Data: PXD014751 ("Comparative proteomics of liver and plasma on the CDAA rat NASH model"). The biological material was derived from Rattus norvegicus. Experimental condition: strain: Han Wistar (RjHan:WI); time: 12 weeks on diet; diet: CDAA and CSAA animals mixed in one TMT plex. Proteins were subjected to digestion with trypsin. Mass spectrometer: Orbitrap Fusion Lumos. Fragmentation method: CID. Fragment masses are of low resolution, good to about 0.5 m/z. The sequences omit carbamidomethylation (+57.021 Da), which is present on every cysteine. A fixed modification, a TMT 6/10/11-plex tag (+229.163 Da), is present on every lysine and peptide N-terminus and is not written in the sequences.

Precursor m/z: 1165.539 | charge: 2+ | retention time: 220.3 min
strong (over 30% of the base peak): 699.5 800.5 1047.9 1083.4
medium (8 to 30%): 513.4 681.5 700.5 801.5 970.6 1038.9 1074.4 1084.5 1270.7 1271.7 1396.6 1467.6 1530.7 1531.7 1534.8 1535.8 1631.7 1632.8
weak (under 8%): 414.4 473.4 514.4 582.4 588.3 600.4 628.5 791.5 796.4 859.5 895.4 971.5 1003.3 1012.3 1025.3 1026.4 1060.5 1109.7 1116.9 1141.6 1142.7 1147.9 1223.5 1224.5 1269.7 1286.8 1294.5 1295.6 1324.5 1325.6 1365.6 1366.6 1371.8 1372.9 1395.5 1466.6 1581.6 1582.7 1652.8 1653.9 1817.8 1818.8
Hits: {"ALVSVTPDEETYDEEDAAF": 0.99}
Modified residues: only the fixed ones
Elemental formula: C99[13C]4H153N20[15N]O40
Backbone bonds with an ion: 9 of 18
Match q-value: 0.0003
Organism: Rattus norvegicus
Peptide ends: one end was not made by the enzyme
What each peak is: b_5 (699.5) | b_6 (800.5) | b_13-NH3 (1632.8) | b_3 (513.4) | b_6 iso1 (801.5) | b_5 iso1 (700.5) | y_14 (1631.7) | y_13 (1530.7) | y_13 iso1 (1531.7) | b_12 iso1 (1535.8) | b_12 (1534.8) | b_5-H2O (681.5) | b_10 (1270.7) | b_10 iso1 (1271.7) | b_3 iso1 (514.4) | b_2 (414.4) | b_4 (600.4) | b_9 (1141.6) | y_9 (1060.5) | y_16 (1817.8) | b_11 (1371.8) | y_7 (796.4) | b_4-H2O (582.4)